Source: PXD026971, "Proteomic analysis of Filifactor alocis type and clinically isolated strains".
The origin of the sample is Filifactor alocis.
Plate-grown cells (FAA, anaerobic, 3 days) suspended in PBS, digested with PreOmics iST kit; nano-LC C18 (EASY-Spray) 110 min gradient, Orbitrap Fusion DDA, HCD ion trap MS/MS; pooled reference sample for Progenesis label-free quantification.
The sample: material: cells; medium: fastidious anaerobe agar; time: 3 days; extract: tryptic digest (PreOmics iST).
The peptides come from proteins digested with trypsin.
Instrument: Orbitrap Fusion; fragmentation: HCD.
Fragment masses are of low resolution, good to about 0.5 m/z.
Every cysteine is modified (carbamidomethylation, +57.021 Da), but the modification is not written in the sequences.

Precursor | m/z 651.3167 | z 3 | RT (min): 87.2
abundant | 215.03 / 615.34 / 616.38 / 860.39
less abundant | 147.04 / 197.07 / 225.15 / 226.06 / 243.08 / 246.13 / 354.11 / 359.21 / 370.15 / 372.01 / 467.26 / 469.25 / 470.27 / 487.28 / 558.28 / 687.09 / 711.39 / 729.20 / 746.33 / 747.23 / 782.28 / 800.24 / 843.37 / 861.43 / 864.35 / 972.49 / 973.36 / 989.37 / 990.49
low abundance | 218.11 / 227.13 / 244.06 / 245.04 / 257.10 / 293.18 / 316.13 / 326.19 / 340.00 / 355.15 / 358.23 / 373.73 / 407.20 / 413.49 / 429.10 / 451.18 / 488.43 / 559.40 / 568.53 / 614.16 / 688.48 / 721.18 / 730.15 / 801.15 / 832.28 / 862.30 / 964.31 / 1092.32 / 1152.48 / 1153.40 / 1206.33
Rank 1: EIELEDAYENMGAQLVK
Probability: 99%
Elemental formula: C84H134N20O31S; Monoisotopic mass: 1950.9245 Da; Error: +2.0 ppm; Intensity explained: 66%; Bond coverage: 14 of 16; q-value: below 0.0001; Protein's organism: Filifactor alocis; Measured neutral mass: 1950.928 Da
What each peak is: 147.04 is y1; 215.03 is a2; 225.15 is b2-H2O; 243.08 is b2; 246.13 is y2; 354.11 is b3-H2O; 355.15 is b3-H2O M+1; 359.21 is y3; 372.01 is b3; 373.73 is y7++; 467.26 is b4-H2O; 469.25 is y4-H2O; 487.28 is y4; 558.28 is y5; 559.40 is y5 M+1; 614.16 is b5; 615.34 is y6; 616.38 is y6 M+1; 729.20 is b6; 730.15 is b6 M+1; 746.33 is y7; 747.23 is y7 M+1; 800.24 is b7; 801.15 is b7 M+1; 843.37 is y8-NH3; 860.39 is y8; 861.43 is y8 M+1; 989.37 is y9; 990.49 is y9 M+1; 1092.32 is b9; 1152.48 is y10; 1153.40 is y10 M+1; 1206.33 is b10